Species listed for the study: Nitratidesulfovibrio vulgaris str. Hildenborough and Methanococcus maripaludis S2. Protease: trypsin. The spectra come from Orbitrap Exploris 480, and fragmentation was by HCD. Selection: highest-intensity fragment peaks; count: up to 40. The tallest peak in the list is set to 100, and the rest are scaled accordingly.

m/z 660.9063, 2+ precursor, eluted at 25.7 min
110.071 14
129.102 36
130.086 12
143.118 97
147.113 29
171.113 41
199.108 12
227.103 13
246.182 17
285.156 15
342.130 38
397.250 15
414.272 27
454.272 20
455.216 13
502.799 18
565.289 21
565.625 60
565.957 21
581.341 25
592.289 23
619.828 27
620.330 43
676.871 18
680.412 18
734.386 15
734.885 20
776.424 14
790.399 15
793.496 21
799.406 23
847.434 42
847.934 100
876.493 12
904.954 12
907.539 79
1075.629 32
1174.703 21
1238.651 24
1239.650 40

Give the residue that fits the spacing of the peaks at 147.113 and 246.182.
Taking the difference yields 99.069, in agreement with valine (V), residue mass 99.068.

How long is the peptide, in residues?
12 residues in total.

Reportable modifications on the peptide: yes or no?
No modification to report.

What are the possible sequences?
RLPVDVLNPAVK - 99%

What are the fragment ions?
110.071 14 ?
129.102 36 y1-H2O
130.086 12 y1-NH3
143.118 97 ?
147.113 29 y1
171.113 41 ?
199.108 12 ?
227.103 13 ?
246.182 17 y2
285.156 15 ?
342.130 38 ?
397.250 15 b7++
414.272 27 y4
454.272 20 b8++
455.216 13 ?
502.799 18 b9++
565.289 21 ?
565.625 60 ?
565.957 21 ?
581.341 25 b5
592.289 23 ?
619.828 27 ?
620.330 43 ?
676.871 18 ?
680.412 18 b6
734.386 15 ?
734.885 20 ?
776.424 14 ?
790.399 15 ?
793.496 21 b7
799.406 23 ?
847.434 42 ?
847.934 100 ?
876.493 12 ?
904.954 12 ?
907.539 79 b8
1075.629 32 b10
1174.703 21 b11
1238.651 24 ?
1239.650 40 ?